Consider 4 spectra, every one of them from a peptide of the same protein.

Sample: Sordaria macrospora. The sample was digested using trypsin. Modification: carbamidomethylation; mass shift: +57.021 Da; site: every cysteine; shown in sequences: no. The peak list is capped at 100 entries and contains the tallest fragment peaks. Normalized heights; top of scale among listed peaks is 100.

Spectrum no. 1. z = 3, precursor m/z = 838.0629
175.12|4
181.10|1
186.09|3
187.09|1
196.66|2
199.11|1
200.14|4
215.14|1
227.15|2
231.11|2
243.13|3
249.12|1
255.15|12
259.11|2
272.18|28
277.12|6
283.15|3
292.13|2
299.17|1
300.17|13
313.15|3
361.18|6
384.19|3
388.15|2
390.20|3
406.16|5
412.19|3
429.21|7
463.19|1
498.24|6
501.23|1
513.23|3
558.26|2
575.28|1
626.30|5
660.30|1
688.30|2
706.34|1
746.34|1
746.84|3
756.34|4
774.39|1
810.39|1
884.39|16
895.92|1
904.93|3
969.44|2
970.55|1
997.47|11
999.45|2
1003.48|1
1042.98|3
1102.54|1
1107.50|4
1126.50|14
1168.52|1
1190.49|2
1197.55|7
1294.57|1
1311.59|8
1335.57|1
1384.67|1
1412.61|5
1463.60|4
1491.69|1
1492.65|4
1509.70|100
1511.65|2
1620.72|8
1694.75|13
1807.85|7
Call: WLEFELGQPTNAELEEQHGER
How sure: 99%
Interpreted peaks: 175.12 = y1 | 181.10 = y3++ | 186.09 = internal GQ | 199.11 = internal PT | 215.14 = internal LE-CO | 243.13 = internal LE | 249.12 = internal EF-CO | 259.11 = internal EF-H2O | 272.18 = a2 | 277.12 = internal EF | 299.17 = internal LGQ | 300.17 = b2 | 313.15 = internal PTN | 361.18 = y3 | 384.19 = internal GQPT | 388.15 = internal EFE-H2O | 390.20 = internal LEF | 406.16 = internal EFE | 429.21 = b3 | 498.24 = y4 | 513.23 = internal PTNAE | 626.30 = y5 | 746.34 = y13-H2O++ | 746.84 = y13-NH3++ | 810.39 = y14-H2O++ | 884.39 = y7 | 895.92 = y16-NH3++ | 997.47 = y8 | 1003.48 = b8 | 1126.50 = y9 | 1197.55 = y10 | 1294.57 = y11-NH3 | 1311.59 = y11 | 1412.61 = y12 | 1491.69 = y13-H2O | 1492.65 = y13-NH3 | 1509.70 = y13 | 1620.72 = y14-NH3 | 1694.75 = y15 | 1807.85 = y16

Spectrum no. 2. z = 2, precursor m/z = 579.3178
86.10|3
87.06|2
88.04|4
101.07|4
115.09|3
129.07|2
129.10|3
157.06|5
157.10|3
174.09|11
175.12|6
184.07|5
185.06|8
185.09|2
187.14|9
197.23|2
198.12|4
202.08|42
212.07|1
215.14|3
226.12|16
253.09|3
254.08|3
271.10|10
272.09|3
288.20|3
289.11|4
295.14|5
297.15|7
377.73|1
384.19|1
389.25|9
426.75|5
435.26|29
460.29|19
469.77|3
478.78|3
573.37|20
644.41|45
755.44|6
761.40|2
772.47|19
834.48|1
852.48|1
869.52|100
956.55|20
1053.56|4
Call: NSSPQALATLR
How sure: 99%
Interpreted peaks: 86.10 = imm. L/I | 87.06 = a1 | 101.07 = imm. Q | 157.10 = internal SP-CO | 174.09 = a2 | 175.12 = y1 | 184.07 = b2-H2O | 185.06 = b2-NH3 | 185.09 = internal SP | 187.14 = internal TL-CO | 198.12 = internal PQ-CO | 202.08 = b2 | 215.14 = internal TL | 226.12 = internal PQ | 271.10 = b3-H2O | 272.09 = b3-NH3 | 288.20 = y2 | 289.11 = b3 | 297.15 = internal PQA | 377.73 = y7-H2O++ | 384.19 = internal SPQA | 389.25 = y3 | 426.75 = y8-NH3++ | 435.26 = y8++ | 460.29 = y4 | 469.77 = y9-H2O++ | 478.78 = y9++ | 573.37 = y5 | 644.41 = y6 | 755.44 = y7-NH3 | 772.47 = y7 | 852.48 = y8-NH3 | 869.52 = y8 | 956.55 = y9

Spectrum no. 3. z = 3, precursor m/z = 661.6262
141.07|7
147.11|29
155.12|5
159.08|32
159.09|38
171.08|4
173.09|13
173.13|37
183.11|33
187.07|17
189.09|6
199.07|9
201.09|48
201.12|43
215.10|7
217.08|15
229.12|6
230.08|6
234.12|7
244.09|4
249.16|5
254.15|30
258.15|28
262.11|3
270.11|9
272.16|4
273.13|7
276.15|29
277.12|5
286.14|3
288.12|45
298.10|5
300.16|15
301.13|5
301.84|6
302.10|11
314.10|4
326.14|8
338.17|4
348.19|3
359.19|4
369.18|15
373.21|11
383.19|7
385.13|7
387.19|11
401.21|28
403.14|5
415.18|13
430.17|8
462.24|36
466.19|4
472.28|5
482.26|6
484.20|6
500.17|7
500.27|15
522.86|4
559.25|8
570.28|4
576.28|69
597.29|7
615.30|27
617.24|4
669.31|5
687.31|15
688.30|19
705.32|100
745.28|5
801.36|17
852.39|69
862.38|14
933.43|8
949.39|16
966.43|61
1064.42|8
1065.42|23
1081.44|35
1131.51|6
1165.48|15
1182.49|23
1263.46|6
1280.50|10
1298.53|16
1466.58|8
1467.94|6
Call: LSAEVDADTDNFENWEK
How sure: 99%
Interpreted peaks: 141.07 = internal SA-H2O | 147.11 = y1 | 159.08 = internal SA | 159.09 = imm. W | 173.09 = internal AE-CO | 173.13 = a2 | 183.11 = b2-H2O | 187.07 = internal DA | 189.09 = internal DT-CO | 199.07 = internal DT-H2O | 201.09 = internal AE | 201.12 = b2 | 215.10 = internal VD | 217.08 = internal DT | 229.12 = internal EV | 230.08 = internal DN | 244.09 = internal EN | 254.15 = b3-H2O | 258.15 = y2-H2O | 270.11 = internal SAE-H2O | 272.16 = b3 | 273.13 = internal NW-CO | 276.15 = y2 | 277.12 = internal FE | 286.14 = internal VDA | 288.12 = internal SAE | 300.16 = internal AEV | 301.13 = internal NW | 302.10 = internal DAD | 373.21 = a4 | 383.19 = b4-H2O | 387.19 = internal SAEV | 401.21 = b4 | 403.14 = internal DADT | 415.18 = internal AEVD | 430.17 = internal ENW | 462.24 = y3 | 472.28 = a5 | 482.26 = b5-H2O | 500.27 = b5 | 559.25 = y4-NH3 | 576.28 = y4 | 597.29 = b6-H2O | 615.30 = b6 | 687.31 = y5-H2O | 688.30 = y5-NH3 | 705.32 = y5 | 801.36 = b8 | 852.39 = y6 | 966.43 = y7 | 1064.42 = y8-NH3 | 1165.48 = y9-NH3 | 1280.50 = y10-NH3 | 1466.58 = y12-NH3

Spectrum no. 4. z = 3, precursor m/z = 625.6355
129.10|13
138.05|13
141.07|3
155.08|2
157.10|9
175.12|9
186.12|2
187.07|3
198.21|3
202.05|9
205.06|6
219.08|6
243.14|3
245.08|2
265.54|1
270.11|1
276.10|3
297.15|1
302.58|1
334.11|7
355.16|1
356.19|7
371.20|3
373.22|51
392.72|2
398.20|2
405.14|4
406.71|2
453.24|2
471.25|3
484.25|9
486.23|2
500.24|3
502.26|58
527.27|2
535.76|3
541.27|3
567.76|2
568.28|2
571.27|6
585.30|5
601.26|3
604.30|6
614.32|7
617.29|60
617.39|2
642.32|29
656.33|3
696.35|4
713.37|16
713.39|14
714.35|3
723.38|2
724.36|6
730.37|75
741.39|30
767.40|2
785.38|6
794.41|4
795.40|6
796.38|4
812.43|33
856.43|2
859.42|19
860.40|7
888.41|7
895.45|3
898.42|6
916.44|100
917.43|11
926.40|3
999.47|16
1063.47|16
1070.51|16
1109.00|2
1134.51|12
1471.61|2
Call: VGGKENGVAM(+15.99)GELDEPTR
How sure: 99%
Interpreted peaks: 129.10 = a2 | 157.10 = b2 | 175.12 = y1 | 186.12 = a3 | 187.07 = internal GE | 205.06 = internal M(+15.99)G | 219.08 = internal AM(+15.99) | 243.14 = internal GGK | 245.08 = internal DE | 276.10 = internal AM(+15.99)G | 334.11 = internal M(+15.99)GE | 356.19 = y3-NH3 | 371.20 = b8++ | 373.22 = y3 | 398.20 = b9-NH3++ | 405.14 = internal AM(+15.99)GE | 406.71 = b9++ | 453.24 = b5-H2O | 471.25 = b5 | 484.25 = y4-H2O | 500.24 = b11-NH3++ | 502.26 = y4 | 535.76 = y10-CH4SO++ | 567.76 = y10++ | 568.28 = b6-NH3 | 585.30 = b6 | 604.30 = precursor-CH4SO+++ | 617.29 = y5 | 642.32 = b7 | 713.39 = a8 | 723.38 = b8-H2O | 724.36 = b8-NH3 | 730.37 = y6 | 741.39 = b8 | 794.41 = b9-H2O | 795.40 = b9-NH3 | 812.43 = b9 | 859.42 = y7 | 888.41 = y17++ | 898.42 = y8-H2O | 916.44 = y8 | 999.47 = b11-NH3 | 1063.47 = y9 | 1070.51 = y10-CH4SO | 1134.51 = y10

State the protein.
Pre-mRNA-processing factor 39 (SMACR_04574, A0A8S9A5R6).

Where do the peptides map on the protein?
LSAEVDADTDNFENWEK (20-36), NSSPQALATLR (51-61), WLEFELGQPTNAELEEQHGER (461-481), VGGKENGVAMGELDEPTR (544-561).

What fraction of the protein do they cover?
11% of the sequence (67 out of 589 residues).